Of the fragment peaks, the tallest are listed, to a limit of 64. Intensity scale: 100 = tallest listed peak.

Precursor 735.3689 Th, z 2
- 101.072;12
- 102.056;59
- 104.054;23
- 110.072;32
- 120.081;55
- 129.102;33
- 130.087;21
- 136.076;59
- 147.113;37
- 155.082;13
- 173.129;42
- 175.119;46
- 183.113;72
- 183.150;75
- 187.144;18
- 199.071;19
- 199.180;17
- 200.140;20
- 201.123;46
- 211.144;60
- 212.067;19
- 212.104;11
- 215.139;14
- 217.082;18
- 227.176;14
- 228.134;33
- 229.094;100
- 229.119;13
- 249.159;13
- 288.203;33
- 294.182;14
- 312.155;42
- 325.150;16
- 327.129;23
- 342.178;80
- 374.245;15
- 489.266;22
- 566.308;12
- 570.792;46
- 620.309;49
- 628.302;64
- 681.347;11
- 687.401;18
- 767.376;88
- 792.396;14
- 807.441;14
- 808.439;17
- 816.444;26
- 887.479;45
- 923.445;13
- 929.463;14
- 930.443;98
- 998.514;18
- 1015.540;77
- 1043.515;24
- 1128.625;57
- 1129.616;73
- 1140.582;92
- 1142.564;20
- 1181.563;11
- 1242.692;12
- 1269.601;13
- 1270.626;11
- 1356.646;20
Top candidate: ISEPLYFMDNLK (prob. 99%)
Mass error: -2.7 ppm
Intensity explained: 44%
Protein: Long-chain fatty acid transport protein 6 (SLC27A6, Q9Y2P4)
Organism: Homo sapiens
Measured neutral mass: 1468.723 Da
What each peak is:
m/z 147.11: y1+
m/z 374.25: y3+
m/z 489.27: y4+
m/z 620.31: y5+
m/z 767.38: y6+
m/z 930.44: y7+
m/z 1043.52: y8+
m/z 1140.58: y9+
m/z 570.79: y9++
m/z 1269.60: y10+
m/z 1356.65: y11+
m/z 201.12: b2+
m/z 129.10: y1-H2O+
m/z 130.09: y1-NH3+
m/z 183.11: b2-H2O+
m/z 312.16: b3-H2O+
m/z 173.13: a2+
m/z 102.06: imm(E)
m/z 104.05: imm(M)
m/z 120.08: imm(F)
m/z 136.08: imm(Y)

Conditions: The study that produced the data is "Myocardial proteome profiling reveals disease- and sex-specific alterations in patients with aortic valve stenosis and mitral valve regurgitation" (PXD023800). The sample is from Homo sapiens. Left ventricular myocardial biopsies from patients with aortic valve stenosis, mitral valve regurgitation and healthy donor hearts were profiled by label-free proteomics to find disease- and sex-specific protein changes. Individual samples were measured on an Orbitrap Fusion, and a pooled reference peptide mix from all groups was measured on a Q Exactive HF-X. Sample conditions: run type: pooled QC; method: Q Exactive HF-X, label-free data-dependent acquisition, unfractionated. enzyme=trypsin. Ions fragmented via HCD.